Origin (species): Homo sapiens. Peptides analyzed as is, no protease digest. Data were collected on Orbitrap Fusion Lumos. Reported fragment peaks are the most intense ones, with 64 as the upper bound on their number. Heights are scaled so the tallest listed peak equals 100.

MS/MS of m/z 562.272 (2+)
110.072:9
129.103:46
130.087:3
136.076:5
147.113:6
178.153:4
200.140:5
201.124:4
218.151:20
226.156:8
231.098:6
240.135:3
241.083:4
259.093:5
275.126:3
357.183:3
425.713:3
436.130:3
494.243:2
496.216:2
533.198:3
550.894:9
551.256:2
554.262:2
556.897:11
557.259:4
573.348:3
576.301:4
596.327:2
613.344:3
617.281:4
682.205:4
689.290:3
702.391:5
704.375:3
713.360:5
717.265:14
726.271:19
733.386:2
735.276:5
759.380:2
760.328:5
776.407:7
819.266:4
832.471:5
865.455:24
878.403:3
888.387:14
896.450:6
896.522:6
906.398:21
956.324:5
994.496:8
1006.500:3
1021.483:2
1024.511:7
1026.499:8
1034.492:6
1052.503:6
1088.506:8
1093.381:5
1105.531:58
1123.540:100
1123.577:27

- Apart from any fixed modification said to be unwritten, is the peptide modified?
  No, there is none to report.

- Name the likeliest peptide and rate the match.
  1. EEYERAQKA | 0.99

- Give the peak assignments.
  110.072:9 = none
129.103:46 = none
130.087:3 = none
136.076:5 = immonium Y
147.113:6 = none
178.153:4 = none
200.140:5 = y2-H2O
201.124:4 = y2-NH3
218.151:20 = y2
226.156:8 = none
231.098:6 = a2
240.135:3 = none
241.083:4 = b2-H2O
259.093:5 = b2
275.126:3 = none
357.183:3 = none
425.713:3 = none
436.130:3 = none
494.243:2 = none
496.216:2 = none
533.198:3 = none
550.894:9 = none
551.256:2 = none
554.262:2 = none
556.897:11 = none
557.259:4 = none
573.348:3 = y5
576.301:4 = none
596.327:2 = none
613.344:3 = none
617.281:4 = none
682.205:4 = none
689.290:3 = b5-H2O
702.391:5 = y6
704.375:3 = none
713.360:5 = none
717.265:14 = none
726.271:19 = none
733.386:2 = none
735.276:5 = none
759.380:2 = none
760.328:5 = b6-H2O
776.407:7 = none
819.266:4 = none
832.471:5 = none
865.455:24 = y7
878.403:3 = a7
888.387:14 = b7-H2O
896.450:6 = none
896.522:6 = none
906.398:21 = b7
956.324:5 = none
994.496:8 = y8
1006.500:3 = a8
1021.483:2 = none
1024.511:7 = none
1026.499:8 = none
1034.492:6 = b8
1052.503:6 = none
1088.506:8 = none
1093.381:5 = none
1105.531:58 = none
1123.540:100 = prec
1123.577:27 = none

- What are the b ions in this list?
  b2, b7 and b8.

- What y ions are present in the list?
  y2, y5, y6, y7 and y8.

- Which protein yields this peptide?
  Nucleoprotein TPR (TPR, P12270), residues 442 to 450.

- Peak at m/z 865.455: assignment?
  m/z 865.455 is due to y7, that is, the last 7 residues (YERAQKA), charge 1+.